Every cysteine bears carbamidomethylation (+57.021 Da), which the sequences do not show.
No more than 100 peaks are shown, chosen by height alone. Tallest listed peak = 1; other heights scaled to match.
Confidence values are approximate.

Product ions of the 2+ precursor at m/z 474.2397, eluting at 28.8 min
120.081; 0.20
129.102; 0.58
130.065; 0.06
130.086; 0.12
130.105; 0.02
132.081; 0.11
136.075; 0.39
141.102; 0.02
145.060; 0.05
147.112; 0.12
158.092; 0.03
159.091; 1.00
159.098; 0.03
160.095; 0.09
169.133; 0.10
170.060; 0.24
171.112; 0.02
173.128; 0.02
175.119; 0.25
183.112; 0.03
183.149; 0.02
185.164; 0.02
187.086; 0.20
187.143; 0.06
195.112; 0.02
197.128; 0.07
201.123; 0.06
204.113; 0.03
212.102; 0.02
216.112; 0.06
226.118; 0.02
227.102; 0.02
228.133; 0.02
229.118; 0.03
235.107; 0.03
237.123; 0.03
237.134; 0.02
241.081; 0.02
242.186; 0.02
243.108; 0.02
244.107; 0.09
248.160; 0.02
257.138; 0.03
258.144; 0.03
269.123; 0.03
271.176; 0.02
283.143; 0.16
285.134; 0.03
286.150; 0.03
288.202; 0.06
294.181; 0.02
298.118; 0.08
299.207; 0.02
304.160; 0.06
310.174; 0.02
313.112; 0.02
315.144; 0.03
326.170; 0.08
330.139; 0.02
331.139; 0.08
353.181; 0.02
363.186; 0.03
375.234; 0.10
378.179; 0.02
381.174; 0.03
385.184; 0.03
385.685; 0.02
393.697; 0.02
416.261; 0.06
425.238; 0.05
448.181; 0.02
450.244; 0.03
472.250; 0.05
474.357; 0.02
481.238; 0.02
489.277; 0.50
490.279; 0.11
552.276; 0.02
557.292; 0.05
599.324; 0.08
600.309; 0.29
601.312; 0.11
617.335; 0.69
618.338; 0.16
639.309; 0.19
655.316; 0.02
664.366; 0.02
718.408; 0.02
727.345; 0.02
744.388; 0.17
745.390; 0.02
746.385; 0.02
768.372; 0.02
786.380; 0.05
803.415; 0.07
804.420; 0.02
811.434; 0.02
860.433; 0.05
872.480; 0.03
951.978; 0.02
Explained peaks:
* 175.119 = y1
* 288.202 = y2
* 375.234 = y3
* 489.277 = y4
* 617.335 = y5
* 803.415 = y6
* 860.433 = y7
* 145.060 = b2
* 331.139 = b3
* 158.092 = y1-NH3
* 271.176 = y2-NH3
* 472.250 = y4-NH3
* 599.324 = y5-H2O
* 600.309 = y5-NH3
* 786.380 = y6-NH3
* 393.697 = y6-NH3++
* 173.128 = internal SI-CO
* 183.112 = internal SI-H2O
* 201.123 = internal SI
* 216.112 = internal GW-CO
* 243.108 = internal QN
* 244.107 = internal GW
* 315.144 = internal WQ
* 330.139 = internal QNS
* 159.091 = imm W
* 160.095 = imm W M+1
* 490.279 = y4 M+1
* 601.312 = y5-NH3 M+1
* 618.338 = y5 M+1
* 804.420 = y6 M+1
Best candidate: SGWQNSIR
Chance of being right: 99%
Formula: C40H62N14O13; Calculated monoisotopic mass: 946.4621 Da; Bond coverage: 7 of 7; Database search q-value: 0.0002; Residues the ladder does not order: none

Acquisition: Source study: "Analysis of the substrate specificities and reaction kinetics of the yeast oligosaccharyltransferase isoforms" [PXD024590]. Species sampled: Saccharomyces cerevisiae. The sample: strain: BY4742 derivative; material: purified oligosaccharyltransferase complex; genotype: OST3 complex only (ost6 deletion, OST3 overexpression, OST4-1D4 tag); extract: tryptic peptides, EndoH deglycosylated. The digestion used trypsin. Spectra were recorded on Q Exactive using HCD fragmentation.